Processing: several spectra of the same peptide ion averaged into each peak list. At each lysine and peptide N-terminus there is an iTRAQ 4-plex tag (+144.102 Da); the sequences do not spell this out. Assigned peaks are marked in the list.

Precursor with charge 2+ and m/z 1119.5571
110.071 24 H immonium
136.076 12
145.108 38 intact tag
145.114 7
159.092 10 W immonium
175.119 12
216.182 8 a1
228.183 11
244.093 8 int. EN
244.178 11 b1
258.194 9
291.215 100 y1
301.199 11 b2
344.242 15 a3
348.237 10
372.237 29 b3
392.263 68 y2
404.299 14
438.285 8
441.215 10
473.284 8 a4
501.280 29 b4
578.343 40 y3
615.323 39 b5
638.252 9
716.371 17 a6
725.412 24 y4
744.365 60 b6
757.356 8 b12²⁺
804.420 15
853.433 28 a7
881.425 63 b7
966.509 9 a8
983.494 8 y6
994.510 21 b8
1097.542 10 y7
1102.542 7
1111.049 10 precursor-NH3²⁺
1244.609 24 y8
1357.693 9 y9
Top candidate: VGAENEHIFNEEFWTK
Confidence in the match: secure
Other possibilities: n/a
Mods: only the fixed ones
Calculated mass: 2237.0997 Da
Bonds covered: 14 of 15

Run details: Sample: Plasmodium falciparum. How were the ions fragmented? By HCD.